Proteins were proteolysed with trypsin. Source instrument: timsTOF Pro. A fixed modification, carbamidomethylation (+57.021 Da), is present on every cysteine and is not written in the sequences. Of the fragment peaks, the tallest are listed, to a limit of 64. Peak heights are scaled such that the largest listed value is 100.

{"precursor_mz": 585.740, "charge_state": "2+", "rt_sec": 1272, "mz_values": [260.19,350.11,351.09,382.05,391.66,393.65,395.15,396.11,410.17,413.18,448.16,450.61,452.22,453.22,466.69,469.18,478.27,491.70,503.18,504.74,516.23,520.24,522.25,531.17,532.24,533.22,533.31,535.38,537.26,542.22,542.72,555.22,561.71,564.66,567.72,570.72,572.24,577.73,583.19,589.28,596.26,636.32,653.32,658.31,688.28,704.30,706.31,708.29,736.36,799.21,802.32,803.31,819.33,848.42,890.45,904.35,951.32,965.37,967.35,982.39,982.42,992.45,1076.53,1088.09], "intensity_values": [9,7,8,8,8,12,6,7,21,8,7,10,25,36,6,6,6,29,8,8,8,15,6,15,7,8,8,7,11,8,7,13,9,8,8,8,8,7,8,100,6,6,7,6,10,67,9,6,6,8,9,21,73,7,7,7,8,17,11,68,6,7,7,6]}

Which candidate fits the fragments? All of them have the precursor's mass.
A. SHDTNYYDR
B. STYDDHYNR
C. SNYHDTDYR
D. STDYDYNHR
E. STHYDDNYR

Candidate B. The counts of b and y ions that match are 2 for A, 8 for B, 1 for C, 5 for D and 4 for E.

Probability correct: 99%
Annotation:
* 589.28 = y4
* 819.33 = y6
* 982.39 = y7
* 704.30 = y5
* 491.70 = y7++
* 452.22 = y3
* 410.17 = y6++
* 531.17 = int YDDH
* 542.22 = y8++
* 572.24 = y4-NH3
* 533.22 = y8-H2O++